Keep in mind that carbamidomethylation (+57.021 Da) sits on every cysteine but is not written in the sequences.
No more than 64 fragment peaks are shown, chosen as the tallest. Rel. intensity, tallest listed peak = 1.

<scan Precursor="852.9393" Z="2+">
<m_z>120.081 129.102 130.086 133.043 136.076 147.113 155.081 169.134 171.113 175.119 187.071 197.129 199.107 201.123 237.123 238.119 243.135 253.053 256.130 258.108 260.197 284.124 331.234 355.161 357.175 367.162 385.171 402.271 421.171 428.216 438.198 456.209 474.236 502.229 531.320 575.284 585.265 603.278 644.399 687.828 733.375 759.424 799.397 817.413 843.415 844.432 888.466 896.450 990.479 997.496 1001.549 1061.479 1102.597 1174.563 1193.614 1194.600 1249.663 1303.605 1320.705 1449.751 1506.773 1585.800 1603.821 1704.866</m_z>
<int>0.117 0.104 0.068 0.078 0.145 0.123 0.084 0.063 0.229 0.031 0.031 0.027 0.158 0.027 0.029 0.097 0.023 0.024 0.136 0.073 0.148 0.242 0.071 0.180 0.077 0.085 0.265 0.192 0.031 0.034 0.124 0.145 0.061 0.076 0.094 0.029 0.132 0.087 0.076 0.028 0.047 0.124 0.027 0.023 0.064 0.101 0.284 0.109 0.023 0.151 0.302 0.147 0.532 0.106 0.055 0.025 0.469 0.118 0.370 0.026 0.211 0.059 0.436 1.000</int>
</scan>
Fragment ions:
- 147.113: y1
- 260.197: y2
- 331.234: y3
- 402.271: y4
- 644.399: y6
- 759.424: y7
- 888.466: y8
- 1001.549: y9
- 1102.597: y10
- 1249.663: y11
- 1320.705: y12
- 1449.751: y13
- 1506.773: y14
- 1603.821: y15
- 199.107: b2
- 256.130: b3
- 385.171: b4
- 456.209: b5
- 603.278: b6
- 817.413: b8
- 1061.479: b10
- 1174.563: b11
- 1303.605: b12
- 129.102: y1-H2O
- 130.086: y1-NH3
- 1585.800: y15-H2O
- 238.119: b3-H2O
- 367.162: b4-H2O
- 438.198: b5-H2O
- 585.265: b6-H2O
- 799.397: b8-H2O
- 171.113: a2
- 357.175: a4
- 428.216: a5
- 575.284: a6
- 844.432: precursor-NH3 2+
- 1704.866: precursor
- 155.081: PG internal
- 187.071: GE internal
- 243.135: LE internal
- 258.108: GEA internal
- 284.124: PGE internal
- 355.161: PGEA internal
- 502.229: PGEAF internal
- 120.081: F immonium
Best match: TPGEAFTLEDIEAALK (prob. 99%)
Modifications: none
Monoisotopic mass: 1703.8618 Da
Mass error: +1.3 ppm
Explained intensity: 87%
Bonds covered: 15 of 15
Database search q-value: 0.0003
Protein match: Alanine--glyoxylate aminotransferase (NEMVEDRAFT_v1g112567, A7SBV0)
Position in protein: 128-143
Observed mass: 1703.864 Da
Order taken from the database: none

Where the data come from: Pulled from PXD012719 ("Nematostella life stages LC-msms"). The sample analysed here came from Nematostella vectensis. The digestion used trypsin. For these measurements the instrument was Q Exactive. Multiply charged fragments may be listed at their singly charged m/z, since the data were charge-deconvoluted.